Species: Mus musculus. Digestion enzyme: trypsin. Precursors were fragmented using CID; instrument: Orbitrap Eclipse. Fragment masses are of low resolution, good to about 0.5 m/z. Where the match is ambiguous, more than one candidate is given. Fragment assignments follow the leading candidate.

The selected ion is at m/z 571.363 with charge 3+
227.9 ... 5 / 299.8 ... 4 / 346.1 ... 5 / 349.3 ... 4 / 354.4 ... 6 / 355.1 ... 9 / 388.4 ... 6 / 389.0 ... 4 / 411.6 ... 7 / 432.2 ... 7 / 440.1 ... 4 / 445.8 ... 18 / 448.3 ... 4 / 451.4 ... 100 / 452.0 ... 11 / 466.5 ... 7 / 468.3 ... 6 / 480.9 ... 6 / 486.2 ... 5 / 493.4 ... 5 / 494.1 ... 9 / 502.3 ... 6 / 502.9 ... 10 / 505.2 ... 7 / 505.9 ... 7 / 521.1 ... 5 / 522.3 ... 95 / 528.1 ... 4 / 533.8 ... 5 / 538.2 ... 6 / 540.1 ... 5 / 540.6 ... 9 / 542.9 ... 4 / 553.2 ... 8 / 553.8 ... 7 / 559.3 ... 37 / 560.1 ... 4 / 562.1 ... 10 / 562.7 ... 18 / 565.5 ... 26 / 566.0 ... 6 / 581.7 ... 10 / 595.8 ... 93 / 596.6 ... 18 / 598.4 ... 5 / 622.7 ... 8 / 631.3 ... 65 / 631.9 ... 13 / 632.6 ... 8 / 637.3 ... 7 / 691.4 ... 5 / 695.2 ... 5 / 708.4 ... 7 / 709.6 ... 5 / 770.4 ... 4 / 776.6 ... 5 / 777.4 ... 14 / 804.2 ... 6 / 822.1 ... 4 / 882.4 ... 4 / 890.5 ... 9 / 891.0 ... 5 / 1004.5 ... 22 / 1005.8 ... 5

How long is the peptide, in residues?
Peptide length = 9 residues.

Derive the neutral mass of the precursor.
1711.067 Da, from (m/z − 1.00728) × 3.

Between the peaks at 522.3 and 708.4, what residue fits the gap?
A difference of 186.1 is observed; it matches tryptophan (W), residue mass 186.1.

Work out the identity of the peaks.
y1 +K[+304.2071] (451.4); y2 +A (522.3); y3 +W (708.4); y5^2+ +IN (468.3); y7^2+ +FL (598.4); b4 (777.4); b5 +I (890.5); b5^2+ (445.8); b6 +N (1004.5); b6^2+ (502.9); b7^2+ +W (595.8); b8^2+ +A (631.3); b6-H2O^2+ (494.1); prec-H2O^3+ (565.5)

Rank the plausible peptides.
[+304.2071]-LVFLINWAK[+304.2071]
Chance of being right: 99%

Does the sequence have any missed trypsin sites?
Missed cleavages: none.

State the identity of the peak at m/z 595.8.
The ion observed at m/z 595.8 is b7^2+. It represents the first 7 residues (LVFLINW), charge 2+.

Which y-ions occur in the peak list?
y1, y2, y3, y5 and y7.

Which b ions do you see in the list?
b4, b5, b6, b7 and b8.